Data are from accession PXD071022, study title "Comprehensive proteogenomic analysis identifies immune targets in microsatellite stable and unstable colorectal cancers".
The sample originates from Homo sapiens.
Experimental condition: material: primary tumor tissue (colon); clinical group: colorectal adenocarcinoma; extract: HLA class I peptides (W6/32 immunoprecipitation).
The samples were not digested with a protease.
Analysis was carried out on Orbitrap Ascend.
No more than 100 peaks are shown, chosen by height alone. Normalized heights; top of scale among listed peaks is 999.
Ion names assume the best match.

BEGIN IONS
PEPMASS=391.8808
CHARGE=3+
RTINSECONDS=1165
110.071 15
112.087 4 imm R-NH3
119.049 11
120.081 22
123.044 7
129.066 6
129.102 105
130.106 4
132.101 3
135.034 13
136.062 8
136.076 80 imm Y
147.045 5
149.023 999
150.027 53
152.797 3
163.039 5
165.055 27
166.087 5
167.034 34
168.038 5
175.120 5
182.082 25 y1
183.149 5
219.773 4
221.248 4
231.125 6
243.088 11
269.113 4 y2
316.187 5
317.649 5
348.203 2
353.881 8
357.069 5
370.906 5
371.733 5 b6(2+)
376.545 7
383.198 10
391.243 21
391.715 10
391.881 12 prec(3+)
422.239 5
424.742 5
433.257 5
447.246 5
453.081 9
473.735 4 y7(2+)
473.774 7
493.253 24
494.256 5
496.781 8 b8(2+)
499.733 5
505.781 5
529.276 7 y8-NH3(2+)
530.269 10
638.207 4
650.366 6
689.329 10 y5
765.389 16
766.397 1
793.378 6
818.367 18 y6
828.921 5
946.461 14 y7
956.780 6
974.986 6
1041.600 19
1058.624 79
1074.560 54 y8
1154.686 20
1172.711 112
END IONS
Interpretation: VKKETRYSY 90%
Chemical formula: C53H84N14O16
Bond coverage: 7 of 8
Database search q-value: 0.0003
Protein match: Transmembrane protein 43 (TMEM43, Q9BTV4)
Protein positions: 139-147
Protein's organism: Homo sapiens